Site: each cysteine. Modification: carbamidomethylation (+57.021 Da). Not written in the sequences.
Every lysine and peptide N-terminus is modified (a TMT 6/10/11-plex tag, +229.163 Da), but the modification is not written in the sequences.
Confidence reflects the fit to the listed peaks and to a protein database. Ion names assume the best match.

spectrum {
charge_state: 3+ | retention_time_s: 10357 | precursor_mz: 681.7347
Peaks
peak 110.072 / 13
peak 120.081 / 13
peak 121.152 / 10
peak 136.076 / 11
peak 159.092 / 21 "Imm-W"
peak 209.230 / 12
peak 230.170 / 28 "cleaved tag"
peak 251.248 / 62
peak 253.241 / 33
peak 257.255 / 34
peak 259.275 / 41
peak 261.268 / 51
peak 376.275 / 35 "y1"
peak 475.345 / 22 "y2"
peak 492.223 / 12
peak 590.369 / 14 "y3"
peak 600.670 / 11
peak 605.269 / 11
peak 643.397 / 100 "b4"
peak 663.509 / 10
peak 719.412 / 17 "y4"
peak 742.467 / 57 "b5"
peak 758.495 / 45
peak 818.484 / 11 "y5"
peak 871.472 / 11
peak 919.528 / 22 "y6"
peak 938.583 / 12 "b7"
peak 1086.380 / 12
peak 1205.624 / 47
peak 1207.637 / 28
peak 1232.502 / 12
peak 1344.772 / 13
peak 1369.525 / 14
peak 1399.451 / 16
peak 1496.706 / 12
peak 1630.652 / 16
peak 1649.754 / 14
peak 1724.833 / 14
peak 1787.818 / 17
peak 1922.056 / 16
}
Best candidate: LTAQVPVWTVEDVK 99%
Calculated mass: 2042.1818 Da; Matched intensity: 36%; Bonds covered: 9 of 13; From protein: ADP-ribosyl cyclase/cyclic ADP-ribose hydrolase (MGAL_10B056308, A0A8B6FBX6); Taxon: Mytilus galloprovincialis

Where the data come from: The biological source of the sample is Mytilus galloprovincialis. Proteins were digested with trypsin. The mass spectrometer used for acquisition was LTQ Orbitrap Elite.